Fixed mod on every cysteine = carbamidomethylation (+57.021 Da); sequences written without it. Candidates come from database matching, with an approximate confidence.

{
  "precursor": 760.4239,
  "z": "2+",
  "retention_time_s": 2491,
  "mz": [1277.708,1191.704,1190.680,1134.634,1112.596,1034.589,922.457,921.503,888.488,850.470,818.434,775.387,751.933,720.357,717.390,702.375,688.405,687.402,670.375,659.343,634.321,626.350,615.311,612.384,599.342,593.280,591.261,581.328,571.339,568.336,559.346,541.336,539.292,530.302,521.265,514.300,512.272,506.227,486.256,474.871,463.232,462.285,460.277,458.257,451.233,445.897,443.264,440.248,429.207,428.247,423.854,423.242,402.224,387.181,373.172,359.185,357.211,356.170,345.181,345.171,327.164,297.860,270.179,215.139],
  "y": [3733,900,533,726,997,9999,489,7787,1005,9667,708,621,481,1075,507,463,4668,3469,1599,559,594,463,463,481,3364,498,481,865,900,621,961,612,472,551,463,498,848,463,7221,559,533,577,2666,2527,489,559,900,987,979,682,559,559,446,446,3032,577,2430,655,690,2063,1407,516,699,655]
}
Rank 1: IESGVIAYGAVEALK
Match probability: 99%
Not ruled out: none found
Monoisotopic mass: 1518.8294 Da
Mass error: +2.6 ppm
Share of listed intensity explained: 64%
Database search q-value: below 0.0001
Neutral mass: 1518.833 Da
Stretches of unproven order: I1-E2, G4-V5, G9-A10, E12-K15
Assignments:
1034.589,y_10
850.470,y_8
921.503,y_9
486.256,b_5
1277.708,y_13
687.402,y_7
599.342,b_6
373.172,int ESGV
460.277,y_4
458.257,a_5
357.211,int SGVI
670.375,b_7
559.346,y_5
581.328,b_6-H2O
270.179,int GVI
215.139,a_2
541.336,y_5-H2O
1190.680,y_12

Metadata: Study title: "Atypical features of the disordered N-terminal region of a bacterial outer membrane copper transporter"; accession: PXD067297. The sample originates from Caulobacter vibrioides NA1000. Cleavage enzyme: trypsin. Spectra from timsTOF Pro.